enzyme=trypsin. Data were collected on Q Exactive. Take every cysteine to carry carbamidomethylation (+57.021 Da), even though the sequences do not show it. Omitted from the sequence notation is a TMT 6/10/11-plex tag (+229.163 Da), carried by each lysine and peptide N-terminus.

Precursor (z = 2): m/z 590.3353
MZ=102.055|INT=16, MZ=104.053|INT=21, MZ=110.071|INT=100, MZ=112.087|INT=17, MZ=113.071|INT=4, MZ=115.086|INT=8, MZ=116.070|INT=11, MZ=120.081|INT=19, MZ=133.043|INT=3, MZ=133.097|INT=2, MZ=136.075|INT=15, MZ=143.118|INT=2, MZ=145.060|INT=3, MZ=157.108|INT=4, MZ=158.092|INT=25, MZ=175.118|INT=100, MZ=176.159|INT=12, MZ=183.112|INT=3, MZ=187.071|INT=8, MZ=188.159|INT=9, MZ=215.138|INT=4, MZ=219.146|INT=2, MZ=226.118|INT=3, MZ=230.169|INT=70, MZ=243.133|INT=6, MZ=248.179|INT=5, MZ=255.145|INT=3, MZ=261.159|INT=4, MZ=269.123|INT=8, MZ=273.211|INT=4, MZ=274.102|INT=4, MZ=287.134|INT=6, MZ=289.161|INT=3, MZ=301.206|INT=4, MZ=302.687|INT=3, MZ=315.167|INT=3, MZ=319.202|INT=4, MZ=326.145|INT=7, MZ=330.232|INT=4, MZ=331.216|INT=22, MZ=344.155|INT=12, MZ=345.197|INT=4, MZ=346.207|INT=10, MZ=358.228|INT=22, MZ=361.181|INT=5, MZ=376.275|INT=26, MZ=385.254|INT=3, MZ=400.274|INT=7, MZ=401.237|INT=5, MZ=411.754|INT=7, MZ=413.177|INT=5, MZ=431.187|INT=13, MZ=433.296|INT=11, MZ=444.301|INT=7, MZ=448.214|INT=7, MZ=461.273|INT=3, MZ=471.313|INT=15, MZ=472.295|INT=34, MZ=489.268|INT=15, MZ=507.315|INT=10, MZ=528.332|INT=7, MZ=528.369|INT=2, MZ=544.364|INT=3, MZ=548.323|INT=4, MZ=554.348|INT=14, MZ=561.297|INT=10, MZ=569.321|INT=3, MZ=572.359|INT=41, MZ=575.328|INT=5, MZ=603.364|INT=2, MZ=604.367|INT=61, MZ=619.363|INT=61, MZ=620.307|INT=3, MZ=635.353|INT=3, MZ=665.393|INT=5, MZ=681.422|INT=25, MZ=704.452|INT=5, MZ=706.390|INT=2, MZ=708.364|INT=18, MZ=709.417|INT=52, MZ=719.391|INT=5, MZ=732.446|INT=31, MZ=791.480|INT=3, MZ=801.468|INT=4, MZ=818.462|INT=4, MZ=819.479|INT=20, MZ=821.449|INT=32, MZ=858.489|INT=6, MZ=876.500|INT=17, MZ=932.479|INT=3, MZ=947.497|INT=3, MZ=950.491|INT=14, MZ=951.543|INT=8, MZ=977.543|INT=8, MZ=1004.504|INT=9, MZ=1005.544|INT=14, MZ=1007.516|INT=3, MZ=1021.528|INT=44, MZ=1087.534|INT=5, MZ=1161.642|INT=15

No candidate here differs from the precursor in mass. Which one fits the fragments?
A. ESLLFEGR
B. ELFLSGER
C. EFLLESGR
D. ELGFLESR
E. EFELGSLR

Answer: B
Ion matches (b and y): 5 for A, 12 for B, 7 for C, 5 for D and 3 for E.

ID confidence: probable
Peak annotations:
  102.06 imm(E)
  112.09 imm(R-NH3)
  120.08 imm(F)
  157.11 y1-H2O
  158.09 y1-NH3
  175.12 y1
  230.17 intact tag
  274.10 SGE internal
  287.13 y2-NH3
  331.22 a1
  344.16 y3-NH3
  361.18 y3
  431.19 y4-NH3
  444.30 a2
  448.21 y4
  461.27 LFLS internal
  472.30 b2
  561.30 y5
  619.36 b3
  704.45 a4
  708.36 y6
  732.45 b4
  791.48 a5
  801.47 b5-H2O
  819.48 b5
  821.45 y7
  858.49 b6-H2O
  876.50 b6
  977.54 a7
  1005.54 b7